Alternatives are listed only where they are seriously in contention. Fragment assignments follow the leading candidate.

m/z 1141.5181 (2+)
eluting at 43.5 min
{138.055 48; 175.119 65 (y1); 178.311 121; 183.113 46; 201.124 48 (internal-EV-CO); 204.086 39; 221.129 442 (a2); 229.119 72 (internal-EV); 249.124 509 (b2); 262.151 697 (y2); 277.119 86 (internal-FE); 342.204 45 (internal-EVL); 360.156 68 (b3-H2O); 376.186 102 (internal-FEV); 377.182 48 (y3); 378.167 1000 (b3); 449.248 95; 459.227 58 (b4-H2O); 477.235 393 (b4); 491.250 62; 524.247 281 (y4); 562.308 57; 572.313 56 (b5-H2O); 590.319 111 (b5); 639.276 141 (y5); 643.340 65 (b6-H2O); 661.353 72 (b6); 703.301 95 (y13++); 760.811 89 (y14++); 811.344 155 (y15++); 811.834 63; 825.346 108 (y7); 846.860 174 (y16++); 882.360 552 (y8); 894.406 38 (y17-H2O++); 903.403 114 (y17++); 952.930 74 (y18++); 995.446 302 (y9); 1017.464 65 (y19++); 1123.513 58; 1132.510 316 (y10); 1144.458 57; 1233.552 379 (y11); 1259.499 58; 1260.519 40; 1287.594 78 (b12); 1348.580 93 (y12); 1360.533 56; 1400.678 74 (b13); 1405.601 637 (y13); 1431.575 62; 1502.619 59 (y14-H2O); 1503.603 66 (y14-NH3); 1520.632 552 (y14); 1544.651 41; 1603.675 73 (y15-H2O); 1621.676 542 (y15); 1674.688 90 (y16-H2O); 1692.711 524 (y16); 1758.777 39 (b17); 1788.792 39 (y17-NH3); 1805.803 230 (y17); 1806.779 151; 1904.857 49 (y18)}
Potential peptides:
* TFEVLATN[Deamidated]GDTHLGGEDFDSR, probability 99%
Mods: deamidation on N8; Bonds covered: 18 of 20

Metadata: Digestion was done with trypsin. Acquisition: HCD on Orbitrap Fusion Lumos.